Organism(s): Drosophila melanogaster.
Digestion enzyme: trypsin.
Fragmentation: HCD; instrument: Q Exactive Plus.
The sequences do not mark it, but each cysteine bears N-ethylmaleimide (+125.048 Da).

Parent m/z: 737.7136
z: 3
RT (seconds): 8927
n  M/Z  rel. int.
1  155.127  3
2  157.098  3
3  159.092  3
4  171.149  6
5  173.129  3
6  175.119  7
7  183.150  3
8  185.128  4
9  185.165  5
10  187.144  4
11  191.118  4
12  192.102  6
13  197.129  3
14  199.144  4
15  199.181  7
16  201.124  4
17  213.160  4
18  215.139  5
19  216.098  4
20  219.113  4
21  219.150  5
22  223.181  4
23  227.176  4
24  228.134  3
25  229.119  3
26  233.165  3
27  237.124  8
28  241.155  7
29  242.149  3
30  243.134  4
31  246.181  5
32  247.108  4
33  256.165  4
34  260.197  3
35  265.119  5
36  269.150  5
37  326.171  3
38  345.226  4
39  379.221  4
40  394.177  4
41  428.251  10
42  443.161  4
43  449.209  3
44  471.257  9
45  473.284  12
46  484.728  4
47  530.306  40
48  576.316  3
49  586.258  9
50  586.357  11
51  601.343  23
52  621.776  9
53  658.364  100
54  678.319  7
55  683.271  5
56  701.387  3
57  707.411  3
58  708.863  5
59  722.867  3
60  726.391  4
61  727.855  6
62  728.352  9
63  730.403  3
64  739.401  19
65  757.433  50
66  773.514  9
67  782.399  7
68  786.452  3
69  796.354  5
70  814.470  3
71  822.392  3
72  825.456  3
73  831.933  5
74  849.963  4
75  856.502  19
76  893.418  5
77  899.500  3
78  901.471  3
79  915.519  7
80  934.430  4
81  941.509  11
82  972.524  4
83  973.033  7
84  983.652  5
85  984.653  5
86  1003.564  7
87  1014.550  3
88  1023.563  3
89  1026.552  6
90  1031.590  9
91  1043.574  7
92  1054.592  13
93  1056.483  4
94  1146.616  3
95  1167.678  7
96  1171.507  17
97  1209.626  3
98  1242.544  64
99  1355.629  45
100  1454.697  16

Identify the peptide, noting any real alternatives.
[Gln->pyro-Glu]-QYPVVDHAYDAIVVGAGGAGLR 99%

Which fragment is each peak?
157.098 VG internal
171.149 VV-28 internal
175.119 y1
185.128 AI internal
185.165 IV-28 internal
197.129 PV internal
199.144 VV internal
213.160 IV internal
228.134 VGA internal
242.149 AGL internal
247.108 a2
256.165 VVG internal
345.226 y3
379.221 y9(2+)
473.284 y5
530.306 y6
586.258 b10(2+)
601.343 y7
621.776 b11(2+)
658.364 y8
678.319 b12(2+)
727.855 b13(2+)
728.352 b13(2+)+i
757.433 y9
856.502 y10
893.418 b8
1056.483 b9
1171.507 b10
1242.544 b11
1355.629 b12
1454.697 b13